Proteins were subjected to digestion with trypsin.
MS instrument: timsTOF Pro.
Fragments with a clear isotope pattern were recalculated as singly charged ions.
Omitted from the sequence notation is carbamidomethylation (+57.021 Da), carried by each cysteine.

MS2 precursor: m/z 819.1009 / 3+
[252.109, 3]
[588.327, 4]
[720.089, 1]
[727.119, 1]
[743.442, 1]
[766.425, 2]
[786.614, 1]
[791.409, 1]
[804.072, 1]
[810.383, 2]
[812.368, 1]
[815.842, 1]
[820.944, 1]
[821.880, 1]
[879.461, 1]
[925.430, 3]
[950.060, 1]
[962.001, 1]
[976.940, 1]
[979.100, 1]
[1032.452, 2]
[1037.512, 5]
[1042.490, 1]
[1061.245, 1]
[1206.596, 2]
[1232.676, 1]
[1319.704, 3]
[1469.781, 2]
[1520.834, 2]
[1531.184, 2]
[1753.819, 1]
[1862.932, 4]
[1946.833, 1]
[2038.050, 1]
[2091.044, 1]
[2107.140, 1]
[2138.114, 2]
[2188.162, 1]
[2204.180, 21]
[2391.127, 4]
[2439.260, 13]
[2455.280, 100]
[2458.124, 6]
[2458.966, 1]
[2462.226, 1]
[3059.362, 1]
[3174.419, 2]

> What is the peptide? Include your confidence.
NHPALNYNIVSGPPTHNIVVNGK
P(correct): 99%

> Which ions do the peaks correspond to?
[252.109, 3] b2+
[588.327, 4] y11++
[720.089, 1] ?
[727.119, 1] ?
[743.442, 1] y7+
[766.425, 2] y15++
[786.614, 1] ?
[791.409, 1] ?
[804.072, 1] ?
[810.383, 2] b7+
[812.368, 1] ?
[815.842, 1] ?
[820.944, 1] ?
[821.880, 1] ?
[879.461, 1] ?
[925.430, 3] ?
[950.060, 1] ?
[962.001, 1] y18++
[976.940, 1] ?
[979.100, 1] ?
[1032.452, 2] ?
[1037.512, 5] b9+
[1042.490, 1] ?
[1061.245, 1] ?
[1206.596, 2] b11-NH3+
[1232.676, 1] y12+
[1319.704, 3] y13+
[1469.781, 2] ?
[1520.834, 2] ?
[1531.184, 2] ?
[1753.819, 1] ?
[1862.932, 4] ?
[1946.833, 1] ?
[2038.050, 1] ?
[2091.044, 1] ?
[2107.140, 1] y20+
[2138.114, 2] b20+
[2188.162, 1] ?
[2204.180, 21] y21+
[2391.127, 4] ?
[2439.260, 13] ?
[2455.280, 100] parent+
[2458.124, 6] ?
[2458.966, 1] ?
[2462.226, 1] ?
[3059.362, 1] ?
[3174.419, 2] ?

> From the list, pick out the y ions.
y7, y11, y12, y13, y15, y18, y20 and y21.

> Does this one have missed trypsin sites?
Count: 0.

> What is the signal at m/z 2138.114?
Ion: b20+. m/z: 2138.114. Corresponds to the first 20 residues (NHPALNYNIVSGPPTHNIVV), charge 1+.

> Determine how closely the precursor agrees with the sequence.
Expected m/z 819.0995; deviation +1.7 ppm.